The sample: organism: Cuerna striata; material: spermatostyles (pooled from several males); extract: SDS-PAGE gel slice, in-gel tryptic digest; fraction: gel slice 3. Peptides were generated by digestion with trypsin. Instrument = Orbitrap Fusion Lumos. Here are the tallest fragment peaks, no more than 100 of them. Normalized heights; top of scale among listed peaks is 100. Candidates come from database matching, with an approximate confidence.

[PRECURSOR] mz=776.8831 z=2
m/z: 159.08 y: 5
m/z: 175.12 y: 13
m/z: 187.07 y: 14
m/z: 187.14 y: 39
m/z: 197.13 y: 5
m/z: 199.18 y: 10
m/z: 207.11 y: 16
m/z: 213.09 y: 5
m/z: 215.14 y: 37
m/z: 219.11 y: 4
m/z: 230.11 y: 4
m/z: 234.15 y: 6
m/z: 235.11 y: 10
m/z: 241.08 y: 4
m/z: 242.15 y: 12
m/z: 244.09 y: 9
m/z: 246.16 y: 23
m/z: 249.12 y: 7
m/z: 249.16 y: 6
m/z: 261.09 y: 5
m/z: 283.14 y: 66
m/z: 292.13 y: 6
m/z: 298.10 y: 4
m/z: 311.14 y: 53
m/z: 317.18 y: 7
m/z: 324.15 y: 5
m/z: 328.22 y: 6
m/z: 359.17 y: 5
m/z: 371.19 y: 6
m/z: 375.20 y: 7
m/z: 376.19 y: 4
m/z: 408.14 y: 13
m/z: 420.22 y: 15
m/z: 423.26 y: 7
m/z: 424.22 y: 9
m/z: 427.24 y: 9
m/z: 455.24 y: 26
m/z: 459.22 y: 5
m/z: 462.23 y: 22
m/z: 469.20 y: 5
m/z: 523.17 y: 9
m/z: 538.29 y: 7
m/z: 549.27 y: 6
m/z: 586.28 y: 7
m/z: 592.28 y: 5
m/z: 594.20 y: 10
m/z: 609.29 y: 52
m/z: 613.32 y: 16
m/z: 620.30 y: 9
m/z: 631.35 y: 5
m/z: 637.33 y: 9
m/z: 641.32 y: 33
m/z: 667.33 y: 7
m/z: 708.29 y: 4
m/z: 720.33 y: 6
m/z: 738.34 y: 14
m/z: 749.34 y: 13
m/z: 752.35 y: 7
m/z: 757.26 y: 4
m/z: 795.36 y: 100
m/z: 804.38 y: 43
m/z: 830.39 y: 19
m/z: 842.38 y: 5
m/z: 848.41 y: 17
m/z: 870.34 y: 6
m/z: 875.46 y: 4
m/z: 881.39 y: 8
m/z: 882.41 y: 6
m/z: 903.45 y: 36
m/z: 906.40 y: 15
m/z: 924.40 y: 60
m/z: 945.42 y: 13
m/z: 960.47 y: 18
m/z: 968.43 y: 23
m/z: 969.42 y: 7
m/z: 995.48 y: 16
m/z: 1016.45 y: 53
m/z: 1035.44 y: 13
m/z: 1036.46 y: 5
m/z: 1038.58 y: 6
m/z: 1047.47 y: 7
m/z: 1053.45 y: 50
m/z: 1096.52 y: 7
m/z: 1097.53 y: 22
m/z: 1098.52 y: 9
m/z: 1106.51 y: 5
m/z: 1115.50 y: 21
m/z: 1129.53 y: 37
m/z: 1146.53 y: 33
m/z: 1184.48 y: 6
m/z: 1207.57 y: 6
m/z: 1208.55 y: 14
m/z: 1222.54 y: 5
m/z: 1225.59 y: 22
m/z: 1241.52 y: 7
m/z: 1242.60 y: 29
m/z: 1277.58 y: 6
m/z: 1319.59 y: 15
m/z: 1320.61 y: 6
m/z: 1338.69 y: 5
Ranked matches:
1. FYLLADYEDYIK | 0.99
Theoretical neutral mass: 1551.7497 Da
Intensity explained: 22%
Bonds covered: 8 of 11
Protein match: Alpha-1,4 glucan phosphorylase (g.41784, A0A1B6GWD3)
Location: 140-151
Precursor neutral mass: 1551.752 Da
Fragment ions:
283.14: a2
311.14: b2
1016.45: y8
1129.53: y9
1242.60: y10
1225.59: y10-17
830.39: y6
408.14: int DYE
945.42: y7
424.22: b3
523.17: int DYED
538.29: y4
667.33: y5
423.26: y3
Likely co-fragmented peptide: AFVHWYVGEGMEEGEFSEAR/3 at m/z 777.35, with y1 175.12, b2 219.11, y2 246.16, y3 375.20, b4 455.24, y4 462.23, y5 609.29, b5 641.32, y6 738.34, y7 795.36, b6 804.38, b7 903.45, y8 924.40, b8 960.47, y9 1053.45, b10 1146.53, y10 1184.48, b11 1277.58